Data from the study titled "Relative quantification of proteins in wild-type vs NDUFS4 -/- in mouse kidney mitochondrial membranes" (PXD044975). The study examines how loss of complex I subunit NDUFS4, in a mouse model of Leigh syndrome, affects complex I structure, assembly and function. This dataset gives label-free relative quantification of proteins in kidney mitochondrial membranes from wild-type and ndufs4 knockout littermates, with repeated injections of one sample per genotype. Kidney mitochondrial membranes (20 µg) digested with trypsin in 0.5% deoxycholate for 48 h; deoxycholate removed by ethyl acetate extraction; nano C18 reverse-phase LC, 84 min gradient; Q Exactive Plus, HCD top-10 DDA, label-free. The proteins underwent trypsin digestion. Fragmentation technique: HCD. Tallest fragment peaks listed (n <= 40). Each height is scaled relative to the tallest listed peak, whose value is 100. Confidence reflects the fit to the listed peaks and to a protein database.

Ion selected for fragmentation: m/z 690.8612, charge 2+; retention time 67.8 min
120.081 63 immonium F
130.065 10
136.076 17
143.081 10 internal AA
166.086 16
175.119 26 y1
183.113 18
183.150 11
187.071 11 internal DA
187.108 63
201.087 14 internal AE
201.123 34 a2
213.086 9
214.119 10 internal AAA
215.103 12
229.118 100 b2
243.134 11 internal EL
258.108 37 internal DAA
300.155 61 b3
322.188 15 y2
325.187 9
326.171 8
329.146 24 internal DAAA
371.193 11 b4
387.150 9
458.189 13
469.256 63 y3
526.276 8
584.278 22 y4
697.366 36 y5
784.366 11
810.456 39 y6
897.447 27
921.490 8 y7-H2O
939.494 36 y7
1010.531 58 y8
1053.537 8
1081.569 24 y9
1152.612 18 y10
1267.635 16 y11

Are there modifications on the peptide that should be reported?
No modifications to list.

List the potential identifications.
IDAAAELIDFFR
Probability: 99%

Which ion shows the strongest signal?
At m/z 229.118: b2, corresponding to the first 2 residues (ID), charge 1+.